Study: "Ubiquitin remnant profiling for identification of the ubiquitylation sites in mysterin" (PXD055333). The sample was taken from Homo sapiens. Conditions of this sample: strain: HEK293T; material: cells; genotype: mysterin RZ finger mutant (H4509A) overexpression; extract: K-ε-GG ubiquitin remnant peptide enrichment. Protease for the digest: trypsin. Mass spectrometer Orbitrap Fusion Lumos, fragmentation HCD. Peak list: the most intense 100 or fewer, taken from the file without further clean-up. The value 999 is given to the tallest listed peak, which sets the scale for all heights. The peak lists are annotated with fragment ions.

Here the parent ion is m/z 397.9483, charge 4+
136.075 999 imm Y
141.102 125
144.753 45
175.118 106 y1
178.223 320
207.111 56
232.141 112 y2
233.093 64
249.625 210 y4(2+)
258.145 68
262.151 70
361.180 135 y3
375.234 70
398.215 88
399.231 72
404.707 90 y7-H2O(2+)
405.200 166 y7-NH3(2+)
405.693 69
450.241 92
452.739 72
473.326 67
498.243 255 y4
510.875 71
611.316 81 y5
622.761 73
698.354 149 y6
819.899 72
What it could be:
  YDEK(+114.04)LQSLHEGR (confidence 0.99)
Mods: a diglycine remnant of ubiquitin on K4; Elemental formula: C67H105N21O24; Calculated mass: 1587.7641 Da; Matched intensity: 61%; Backbone bonds with an ion: 6 of 11; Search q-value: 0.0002; Protein's organism: Homo sapiens